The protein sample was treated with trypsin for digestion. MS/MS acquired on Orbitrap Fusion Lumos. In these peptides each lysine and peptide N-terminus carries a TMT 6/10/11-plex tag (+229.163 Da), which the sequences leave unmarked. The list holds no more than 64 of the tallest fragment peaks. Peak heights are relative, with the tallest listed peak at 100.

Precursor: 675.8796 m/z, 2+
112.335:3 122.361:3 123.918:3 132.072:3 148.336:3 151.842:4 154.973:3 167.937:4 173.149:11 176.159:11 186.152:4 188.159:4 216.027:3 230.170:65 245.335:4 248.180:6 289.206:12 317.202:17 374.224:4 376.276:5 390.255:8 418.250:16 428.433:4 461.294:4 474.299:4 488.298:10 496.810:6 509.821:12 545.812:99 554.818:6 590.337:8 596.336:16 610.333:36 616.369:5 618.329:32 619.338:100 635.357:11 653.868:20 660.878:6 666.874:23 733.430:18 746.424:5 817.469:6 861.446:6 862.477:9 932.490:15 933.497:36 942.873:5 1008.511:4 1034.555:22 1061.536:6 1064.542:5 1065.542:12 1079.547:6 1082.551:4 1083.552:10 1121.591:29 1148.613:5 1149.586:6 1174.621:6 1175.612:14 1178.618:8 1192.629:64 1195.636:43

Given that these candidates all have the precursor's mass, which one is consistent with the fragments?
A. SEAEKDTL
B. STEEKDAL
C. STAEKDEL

Candidate C: STAEKDEL. The b and y ion matches total 3 for A, 6 for B and 9 for C.

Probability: 0.98
Fragment matches:
230.17: tag ion
289.21: a1
317.20: b1
390.26: a2
418.25: b2
461.29: a3
488.30: b5^2+
545.81: b6^2+
590.34: a4
610.33: b7^2+
618.33: b4
666.87: p-H2O^2+
733.43: y4
862.48: y5
1034.56: y7